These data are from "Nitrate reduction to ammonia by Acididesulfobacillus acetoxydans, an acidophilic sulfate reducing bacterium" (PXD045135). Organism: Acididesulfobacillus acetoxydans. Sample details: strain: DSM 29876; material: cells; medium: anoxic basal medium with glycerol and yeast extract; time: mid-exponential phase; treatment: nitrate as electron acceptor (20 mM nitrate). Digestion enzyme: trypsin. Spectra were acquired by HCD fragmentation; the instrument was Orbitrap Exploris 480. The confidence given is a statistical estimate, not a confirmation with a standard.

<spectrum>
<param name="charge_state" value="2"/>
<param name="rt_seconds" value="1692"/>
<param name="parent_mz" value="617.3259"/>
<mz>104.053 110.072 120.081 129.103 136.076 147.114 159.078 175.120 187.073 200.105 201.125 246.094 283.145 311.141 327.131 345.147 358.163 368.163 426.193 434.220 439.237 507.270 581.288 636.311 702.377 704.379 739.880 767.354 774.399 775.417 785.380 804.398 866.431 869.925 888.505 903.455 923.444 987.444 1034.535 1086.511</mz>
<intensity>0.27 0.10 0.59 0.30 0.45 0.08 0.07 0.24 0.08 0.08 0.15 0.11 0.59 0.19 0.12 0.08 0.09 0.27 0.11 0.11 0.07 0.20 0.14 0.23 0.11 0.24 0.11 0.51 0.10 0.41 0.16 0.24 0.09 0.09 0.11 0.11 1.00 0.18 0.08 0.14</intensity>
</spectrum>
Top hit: DAGTIAGMEVLR via the M+1 peak (90%)
Elemental formula: C51H89N15O18S
Calculated mass: 1231.6231 Da
Bonds covered: 5 of 11
Stretches of unproven order: D1-A2, G3-T4, G7-L11
Fragment matches:
775.417: y7
104.053: immonium M
175.120: y1
704.379: y6
327.131: b4-H2O
888.505: y8
345.147: b4
187.073: b2
159.078: a2
Another precursor seems to contribute: FYGVMEGQFR (2+), giving b2 311.141, b3 368.163, y4 507.270, y5 636.311, y6 767.354, y8 923.444, y9 1086.511